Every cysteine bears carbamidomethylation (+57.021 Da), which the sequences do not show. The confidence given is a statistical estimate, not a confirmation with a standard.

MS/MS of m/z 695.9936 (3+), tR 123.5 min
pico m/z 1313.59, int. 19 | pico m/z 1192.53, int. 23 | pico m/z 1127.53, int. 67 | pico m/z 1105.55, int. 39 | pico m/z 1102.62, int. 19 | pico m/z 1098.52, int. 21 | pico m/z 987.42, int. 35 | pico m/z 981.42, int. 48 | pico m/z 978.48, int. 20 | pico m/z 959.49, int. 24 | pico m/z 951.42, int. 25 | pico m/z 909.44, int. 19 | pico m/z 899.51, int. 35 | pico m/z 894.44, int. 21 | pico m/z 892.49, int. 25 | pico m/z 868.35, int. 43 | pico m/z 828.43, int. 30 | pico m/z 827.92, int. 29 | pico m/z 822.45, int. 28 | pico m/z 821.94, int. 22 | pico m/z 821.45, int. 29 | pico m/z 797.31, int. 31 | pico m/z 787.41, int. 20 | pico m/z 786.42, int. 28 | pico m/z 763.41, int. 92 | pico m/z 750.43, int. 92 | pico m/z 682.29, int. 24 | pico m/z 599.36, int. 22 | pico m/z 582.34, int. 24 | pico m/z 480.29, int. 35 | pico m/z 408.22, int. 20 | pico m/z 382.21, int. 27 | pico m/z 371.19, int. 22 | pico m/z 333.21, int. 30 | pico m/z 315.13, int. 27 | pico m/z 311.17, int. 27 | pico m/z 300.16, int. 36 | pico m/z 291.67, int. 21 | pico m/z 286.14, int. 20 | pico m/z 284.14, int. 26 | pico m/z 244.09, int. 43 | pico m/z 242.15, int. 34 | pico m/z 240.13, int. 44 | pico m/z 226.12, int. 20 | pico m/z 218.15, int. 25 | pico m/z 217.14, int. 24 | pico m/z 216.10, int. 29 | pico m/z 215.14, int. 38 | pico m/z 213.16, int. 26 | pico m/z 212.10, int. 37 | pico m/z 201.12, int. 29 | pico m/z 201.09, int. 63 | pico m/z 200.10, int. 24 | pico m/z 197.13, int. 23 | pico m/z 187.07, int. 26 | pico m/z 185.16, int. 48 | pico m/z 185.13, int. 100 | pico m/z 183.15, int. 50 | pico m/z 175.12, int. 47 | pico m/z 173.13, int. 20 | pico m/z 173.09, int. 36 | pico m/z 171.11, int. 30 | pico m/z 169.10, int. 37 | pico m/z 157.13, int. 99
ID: IADQMTLADPNMPWFSVK with a sodium ion in place of a proton (+21.982 Da) (unlocalised) (confidence 40%); else other (confidence 60%)
Neutral mass: 2084.959 Da
Assigned peaks: 157.13 (a2); 185.13 (b2); 300.16 (b3); 315.13 (int(ADQ)); 333.21 (y3); 382.21 (y6(2+)); 480.29 (y4); 763.41 (y6); 951.42 (y16(2+)); 981.42 (b9); 1105.55 (y9); 1192.53 (b11); 1313.59 (y11)

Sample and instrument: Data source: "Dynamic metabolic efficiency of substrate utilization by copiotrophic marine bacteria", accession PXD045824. Species listed for the study: Alteromonas macleodii and Ruegeria pomeroyi DSS-3. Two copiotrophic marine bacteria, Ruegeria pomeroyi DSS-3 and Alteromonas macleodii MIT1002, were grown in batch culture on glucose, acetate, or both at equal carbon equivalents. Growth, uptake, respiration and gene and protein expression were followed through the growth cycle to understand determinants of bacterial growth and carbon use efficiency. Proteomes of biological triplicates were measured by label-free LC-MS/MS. Experimental condition: strain: DSS-3; material: cells; medium: glucose + acetate. Protease: trypsin. Mass spectrometer: Orbitrap Fusion.